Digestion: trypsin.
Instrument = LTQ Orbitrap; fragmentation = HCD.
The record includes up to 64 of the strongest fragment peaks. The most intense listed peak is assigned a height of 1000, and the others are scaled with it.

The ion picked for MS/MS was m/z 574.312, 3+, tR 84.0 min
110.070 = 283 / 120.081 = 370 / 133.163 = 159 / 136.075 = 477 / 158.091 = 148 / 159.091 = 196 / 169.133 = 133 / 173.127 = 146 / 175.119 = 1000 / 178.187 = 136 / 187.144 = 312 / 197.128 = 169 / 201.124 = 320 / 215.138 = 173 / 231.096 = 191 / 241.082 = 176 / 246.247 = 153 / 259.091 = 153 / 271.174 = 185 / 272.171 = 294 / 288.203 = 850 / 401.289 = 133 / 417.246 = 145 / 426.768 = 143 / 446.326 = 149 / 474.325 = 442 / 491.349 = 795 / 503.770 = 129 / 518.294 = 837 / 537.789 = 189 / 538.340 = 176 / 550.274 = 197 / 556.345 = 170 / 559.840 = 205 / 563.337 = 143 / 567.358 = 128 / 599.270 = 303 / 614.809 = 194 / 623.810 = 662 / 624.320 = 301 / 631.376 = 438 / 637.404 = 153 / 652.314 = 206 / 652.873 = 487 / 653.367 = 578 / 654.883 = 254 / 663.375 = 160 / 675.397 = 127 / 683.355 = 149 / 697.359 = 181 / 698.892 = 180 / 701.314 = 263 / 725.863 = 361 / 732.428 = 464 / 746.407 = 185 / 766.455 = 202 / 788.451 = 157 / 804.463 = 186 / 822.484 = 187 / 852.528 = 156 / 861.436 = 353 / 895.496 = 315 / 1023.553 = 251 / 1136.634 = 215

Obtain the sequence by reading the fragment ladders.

With a charge of 3+, the precursor at m/z 574.312 amounts to 1719.914 Da as a neutral molecule.

The y ladder begins at 19.018 (water plus a proton) and is read from the C-terminus:
y1 175.119: +156.101 = R
y2 288.203: +113.084 = L/I
y3 401.289: +113.086 = L/I
y4 538.340: +137.051 = H
y5 637.404: +99.064 = V
y6 766.455: +129.051 = E
y7 895.496: +129.041 = E
y8 1023.553: +128.057 = Q
y9 1136.634: +113.081 = L/I
From the end of the y ladder to the whole peptide (MH+): 584.29 = a gap (residues unknown)

Result: (584.29 Da)LQEEVHLLR, incomplete where a mass is shown. L stands for leucine or isoleucine, which have the same mass.

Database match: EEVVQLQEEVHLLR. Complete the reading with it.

584.29 = EEVVQ (calculated 584.281)
Its calculated mass is 1719.916 Da, and the precursor gives 1719.914.

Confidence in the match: 0.99
Identified fragments: 110.070 (Imm-H), 158.091 (y_1-NH3), 175.119 (y_1), 231.096 (a_2), 241.082 (b_2-H2O), 259.091 (b_2), 271.174 (y_2-NH3), 288.203 (y_2), 401.289 (y_3), 503.770 (y_8-NH3²⁺), 538.340 (y_4), 637.404 (y_5), 652.314 (b_11-NH3²⁺), 766.455 (y_6), 895.496 (y_7), 1023.553 (y_8), 1136.634 (y_9)